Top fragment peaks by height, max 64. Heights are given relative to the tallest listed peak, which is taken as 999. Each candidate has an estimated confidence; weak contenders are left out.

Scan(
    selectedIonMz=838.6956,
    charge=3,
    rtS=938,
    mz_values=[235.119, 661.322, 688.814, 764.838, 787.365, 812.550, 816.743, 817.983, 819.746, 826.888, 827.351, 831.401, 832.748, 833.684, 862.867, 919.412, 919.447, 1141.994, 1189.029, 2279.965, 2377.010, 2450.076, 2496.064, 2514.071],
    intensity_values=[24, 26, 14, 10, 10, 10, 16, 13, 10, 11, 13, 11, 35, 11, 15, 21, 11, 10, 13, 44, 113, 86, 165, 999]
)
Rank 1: HPGPSGM[+15.9949]EAEEEAEKEEAEAQSR 85%
PTMs: oxidation on M7
Chemical formula: C100H156N30O44S
Theoretical neutral mass: 2513.0612 Da
Precursor mass error: +1.5 ppm
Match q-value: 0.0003
From protein: Phostensin (Ppp1r18, Q8BQ30)
Location: 346-368
Protein's organism: Mus musculus
Fragment annotation:
2514.071: p
2377.010: y22
2279.965: y21
661.322: y6
235.119: b2
919.412: y8
862.867: b16(2+)
688.814: y12(2+)
1189.029: y22(2+)

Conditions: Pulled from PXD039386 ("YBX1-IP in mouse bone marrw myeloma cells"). Species of origin: Mus musculus. Sample conditions: material: bone marrow myeloma cells; treatment: immunoprecipitation with anti-YBX1 antibody; extract: YBX1 immunoprecipitate, in-gel trypsin digest. Protease used: trypsin. The fragmentation method was CID, and the measurements were made on Q Exactive HF.